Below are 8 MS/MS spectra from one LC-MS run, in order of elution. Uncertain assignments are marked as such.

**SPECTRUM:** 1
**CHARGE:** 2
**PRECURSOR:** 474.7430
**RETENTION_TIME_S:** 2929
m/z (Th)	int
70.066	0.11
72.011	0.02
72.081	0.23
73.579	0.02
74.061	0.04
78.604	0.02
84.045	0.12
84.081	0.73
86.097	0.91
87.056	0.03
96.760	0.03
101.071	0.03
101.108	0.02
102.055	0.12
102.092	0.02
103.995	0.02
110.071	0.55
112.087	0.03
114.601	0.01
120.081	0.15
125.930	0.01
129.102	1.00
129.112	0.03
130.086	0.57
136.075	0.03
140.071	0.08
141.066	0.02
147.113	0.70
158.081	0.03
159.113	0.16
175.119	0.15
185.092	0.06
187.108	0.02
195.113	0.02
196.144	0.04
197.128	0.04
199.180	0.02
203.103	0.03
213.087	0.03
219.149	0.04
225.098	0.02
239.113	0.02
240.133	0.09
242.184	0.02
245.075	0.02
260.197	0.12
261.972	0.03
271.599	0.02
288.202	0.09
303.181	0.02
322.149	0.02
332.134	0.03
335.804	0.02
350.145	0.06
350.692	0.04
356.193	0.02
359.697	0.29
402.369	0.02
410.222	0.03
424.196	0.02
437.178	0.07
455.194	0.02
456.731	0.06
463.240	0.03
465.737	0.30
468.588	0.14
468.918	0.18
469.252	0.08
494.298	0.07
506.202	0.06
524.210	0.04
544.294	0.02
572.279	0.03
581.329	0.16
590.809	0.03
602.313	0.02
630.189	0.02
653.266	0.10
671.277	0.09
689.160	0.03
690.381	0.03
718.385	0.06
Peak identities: y1 +K at 147.11 | y2 +L at 260.20 | y4 +SF at 494.30 | y5 +S at 581.33 | y6 +H at 718.39 | y6 2+ at 359.70 | y7 2+ +T at 410.22 | y1-H2O at 129.10 | y1-NH3 at 130.09 | y2-H2O at 242.18 | y6-H2O 2+ at 350.69 | b2-H2O at 213.09 | b3-H2O at 350.15 | b4-H2O at 437.18 | b5-H2O at 524.21 | b6-H2O at 671.28 | a1 at 102.06 | a2 at 203.10 | prec-H2O 2+ at 465.74 | internal HS at 225.10 | internal TH at 239.11 | imm. T at 74.06 | imm. E-H2O at 84.05 | imm. K-NH3 at 84.08 | imm. L/I at 86.10 | imm. K at 101.11 | imm. H at 110.07 | imm. F at 120.08
Call: ETHSSFLK - 0.95

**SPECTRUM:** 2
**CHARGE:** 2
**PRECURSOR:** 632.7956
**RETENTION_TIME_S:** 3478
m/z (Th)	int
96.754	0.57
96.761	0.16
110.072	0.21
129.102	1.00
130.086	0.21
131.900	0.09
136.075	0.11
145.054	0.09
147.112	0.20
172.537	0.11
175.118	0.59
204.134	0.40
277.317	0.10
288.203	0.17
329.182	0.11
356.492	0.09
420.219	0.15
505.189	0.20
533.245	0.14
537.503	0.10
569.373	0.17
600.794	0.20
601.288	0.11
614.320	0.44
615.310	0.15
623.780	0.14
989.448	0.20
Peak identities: no ion series assigned
Call: no reliable match

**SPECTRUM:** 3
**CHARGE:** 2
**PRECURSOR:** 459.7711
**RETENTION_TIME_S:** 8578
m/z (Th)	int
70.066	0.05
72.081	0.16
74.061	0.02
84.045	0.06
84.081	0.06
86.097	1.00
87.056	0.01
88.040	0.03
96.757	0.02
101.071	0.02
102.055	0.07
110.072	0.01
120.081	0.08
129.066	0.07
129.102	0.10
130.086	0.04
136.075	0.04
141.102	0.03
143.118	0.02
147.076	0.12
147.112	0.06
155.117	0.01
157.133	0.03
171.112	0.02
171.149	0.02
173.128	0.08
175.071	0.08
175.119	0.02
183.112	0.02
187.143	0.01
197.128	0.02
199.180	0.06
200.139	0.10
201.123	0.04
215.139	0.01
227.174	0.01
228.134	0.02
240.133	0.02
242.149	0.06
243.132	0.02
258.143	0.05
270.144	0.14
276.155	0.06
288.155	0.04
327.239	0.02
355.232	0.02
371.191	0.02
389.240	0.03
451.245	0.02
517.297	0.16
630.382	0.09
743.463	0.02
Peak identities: y2 +KE at 276.16 | y3 +I at 389.24 | y4 +Q at 517.30 | y5 +L at 630.38 | y6 +L at 743.46 | b2 +SS at 175.07 | b3 +L at 288.16 | y2-H2O at 258.14 | b3-H2O at 270.14 | a2 at 147.08 | internal SL-CO at 173.13 | internal SL-H2O at 183.11 | internal LL-CO at 199.18 | internal SL at 201.12 | internal LL at 227.17 | internal LQ at 242.15 | internal LLQ at 355.23 | imm. E-H2O at 84.05 | imm. K-NH3 at 84.08 | imm. L/I at 86.10 | imm. Q at 101.07 | imm. E at 102.06
Call: SSLLQIKE as its M+1 isotope - 0.80

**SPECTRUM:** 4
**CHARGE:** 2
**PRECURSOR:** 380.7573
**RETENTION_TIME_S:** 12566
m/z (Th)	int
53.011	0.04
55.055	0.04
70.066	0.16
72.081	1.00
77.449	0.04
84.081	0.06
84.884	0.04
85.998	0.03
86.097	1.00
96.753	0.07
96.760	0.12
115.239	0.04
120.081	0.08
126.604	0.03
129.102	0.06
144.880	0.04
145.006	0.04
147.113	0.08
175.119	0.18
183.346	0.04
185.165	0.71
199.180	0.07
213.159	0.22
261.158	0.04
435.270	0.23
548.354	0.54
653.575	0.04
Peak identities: no ion series assigned
Call: no peptide assigned

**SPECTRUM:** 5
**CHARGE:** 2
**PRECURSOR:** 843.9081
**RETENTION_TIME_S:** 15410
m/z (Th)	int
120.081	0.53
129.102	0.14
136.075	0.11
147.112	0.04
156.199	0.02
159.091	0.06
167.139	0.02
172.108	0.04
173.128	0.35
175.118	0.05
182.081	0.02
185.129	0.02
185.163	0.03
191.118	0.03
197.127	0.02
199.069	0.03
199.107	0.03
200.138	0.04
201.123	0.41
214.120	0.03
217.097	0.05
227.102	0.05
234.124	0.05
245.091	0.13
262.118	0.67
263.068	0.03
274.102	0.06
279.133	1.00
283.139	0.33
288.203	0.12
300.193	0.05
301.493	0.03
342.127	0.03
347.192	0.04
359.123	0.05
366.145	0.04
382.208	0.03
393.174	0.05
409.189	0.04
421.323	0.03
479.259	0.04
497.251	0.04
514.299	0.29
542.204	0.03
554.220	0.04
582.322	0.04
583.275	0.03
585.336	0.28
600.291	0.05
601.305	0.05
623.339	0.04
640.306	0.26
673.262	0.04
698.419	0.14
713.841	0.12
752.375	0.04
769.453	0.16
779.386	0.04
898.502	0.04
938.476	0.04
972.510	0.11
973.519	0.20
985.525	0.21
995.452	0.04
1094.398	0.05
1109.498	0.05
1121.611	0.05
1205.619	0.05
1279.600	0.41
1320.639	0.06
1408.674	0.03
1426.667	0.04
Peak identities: y1 +Y at 182.08 | y2 +P at 279.13 | y3 +N at 393.17 | b2 +TV at 201.12 | b3 +V at 300.19 | b6 +PGQ at 582.32 | b13 at 1408.67 | a2 at 173.13 | internal PGQ at 283.14 | internal VPGQ at 382.21 | internal PGQPV at 479.26 | internal PVNW at 497.25 | imm. Y at 136.08 | imm. W at 159.09
Call: TVVPGQPVNWSENPY - 0.70
Probably co-isolated: FAM[Oxidation]DGYSEALAPELR, charge 2, m/z 843.40; its peaks: y1 at 175.12 | y2 at 288.20 | b3 at 366.15 | y4 at 514.30 | y5 at 585.34 | y6 at 698.42 | y7 at 769.45 | y8 at 898.50 | y9 at 985.53 | y11 at 1205.62 | y12 at 1320.64

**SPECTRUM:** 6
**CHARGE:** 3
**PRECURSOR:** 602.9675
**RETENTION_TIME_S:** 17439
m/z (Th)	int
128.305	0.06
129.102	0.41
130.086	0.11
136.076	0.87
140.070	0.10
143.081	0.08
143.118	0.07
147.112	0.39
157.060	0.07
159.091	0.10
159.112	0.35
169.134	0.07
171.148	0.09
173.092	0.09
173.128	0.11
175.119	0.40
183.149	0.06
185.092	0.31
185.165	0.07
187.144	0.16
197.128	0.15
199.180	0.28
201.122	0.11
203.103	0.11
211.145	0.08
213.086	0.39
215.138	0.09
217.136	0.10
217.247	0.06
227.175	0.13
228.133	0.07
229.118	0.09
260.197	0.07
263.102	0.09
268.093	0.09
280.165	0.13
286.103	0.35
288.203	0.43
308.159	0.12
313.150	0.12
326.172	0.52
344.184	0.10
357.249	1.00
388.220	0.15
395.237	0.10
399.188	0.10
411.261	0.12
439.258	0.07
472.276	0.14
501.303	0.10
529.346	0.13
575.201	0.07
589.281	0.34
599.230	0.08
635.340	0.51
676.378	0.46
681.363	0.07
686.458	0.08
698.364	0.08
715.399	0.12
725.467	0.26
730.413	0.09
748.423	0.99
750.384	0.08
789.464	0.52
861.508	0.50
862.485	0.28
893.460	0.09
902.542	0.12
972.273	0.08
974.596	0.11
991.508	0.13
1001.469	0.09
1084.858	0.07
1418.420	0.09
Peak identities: no ion series assigned
Call: unknown

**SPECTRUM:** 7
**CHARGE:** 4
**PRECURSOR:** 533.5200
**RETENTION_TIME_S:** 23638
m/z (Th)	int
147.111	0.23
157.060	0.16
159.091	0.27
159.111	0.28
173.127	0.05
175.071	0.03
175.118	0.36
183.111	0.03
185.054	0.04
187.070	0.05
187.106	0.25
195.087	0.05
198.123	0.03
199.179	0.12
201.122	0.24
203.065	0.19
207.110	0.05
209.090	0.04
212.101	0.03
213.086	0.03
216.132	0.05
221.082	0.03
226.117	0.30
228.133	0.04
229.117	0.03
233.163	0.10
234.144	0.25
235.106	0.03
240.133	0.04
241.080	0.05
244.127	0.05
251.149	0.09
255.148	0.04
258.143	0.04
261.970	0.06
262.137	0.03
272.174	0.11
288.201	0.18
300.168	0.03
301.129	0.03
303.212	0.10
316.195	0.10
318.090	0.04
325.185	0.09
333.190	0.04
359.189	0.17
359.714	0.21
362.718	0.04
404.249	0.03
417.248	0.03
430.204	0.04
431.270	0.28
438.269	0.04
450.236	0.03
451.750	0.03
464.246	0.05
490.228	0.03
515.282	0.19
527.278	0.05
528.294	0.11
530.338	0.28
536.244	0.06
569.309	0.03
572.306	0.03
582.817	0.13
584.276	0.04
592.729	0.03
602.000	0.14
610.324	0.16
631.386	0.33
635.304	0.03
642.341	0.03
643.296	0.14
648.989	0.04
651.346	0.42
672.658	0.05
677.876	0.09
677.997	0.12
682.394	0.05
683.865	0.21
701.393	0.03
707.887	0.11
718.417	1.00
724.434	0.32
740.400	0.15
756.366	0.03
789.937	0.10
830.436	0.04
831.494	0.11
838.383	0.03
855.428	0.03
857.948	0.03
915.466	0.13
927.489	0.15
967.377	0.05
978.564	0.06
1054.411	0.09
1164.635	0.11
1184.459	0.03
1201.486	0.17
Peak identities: no ion series assigned
Call: unidentified

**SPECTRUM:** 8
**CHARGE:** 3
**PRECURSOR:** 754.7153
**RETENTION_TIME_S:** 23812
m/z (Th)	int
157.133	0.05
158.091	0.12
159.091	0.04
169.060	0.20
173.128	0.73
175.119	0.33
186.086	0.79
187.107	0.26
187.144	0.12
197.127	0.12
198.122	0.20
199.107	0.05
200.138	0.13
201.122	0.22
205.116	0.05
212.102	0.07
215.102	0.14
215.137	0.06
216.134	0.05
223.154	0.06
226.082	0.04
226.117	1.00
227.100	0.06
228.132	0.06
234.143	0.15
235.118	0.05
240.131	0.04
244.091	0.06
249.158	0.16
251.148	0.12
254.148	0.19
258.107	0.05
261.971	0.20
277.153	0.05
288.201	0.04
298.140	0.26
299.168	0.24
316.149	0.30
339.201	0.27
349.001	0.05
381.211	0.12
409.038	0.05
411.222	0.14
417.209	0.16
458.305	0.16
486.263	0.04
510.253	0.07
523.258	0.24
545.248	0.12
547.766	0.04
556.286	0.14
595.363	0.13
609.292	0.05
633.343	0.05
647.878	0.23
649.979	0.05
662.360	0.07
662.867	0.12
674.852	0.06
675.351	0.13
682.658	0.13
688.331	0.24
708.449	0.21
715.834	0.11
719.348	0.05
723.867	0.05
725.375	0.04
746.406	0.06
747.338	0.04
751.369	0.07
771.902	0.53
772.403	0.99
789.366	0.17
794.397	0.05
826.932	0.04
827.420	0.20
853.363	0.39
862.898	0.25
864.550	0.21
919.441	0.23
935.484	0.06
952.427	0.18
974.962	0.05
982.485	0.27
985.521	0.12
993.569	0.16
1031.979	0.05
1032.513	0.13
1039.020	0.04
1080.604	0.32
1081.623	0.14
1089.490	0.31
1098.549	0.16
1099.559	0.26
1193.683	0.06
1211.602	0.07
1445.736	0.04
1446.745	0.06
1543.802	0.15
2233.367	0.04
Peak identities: no ion series assigned
Call: unassigned

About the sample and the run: Origin (species): Trichoplax sp. H2. Peptides were produced with trypsin as the protease. How were the spectra acquired? On Q Exactive, using HCD.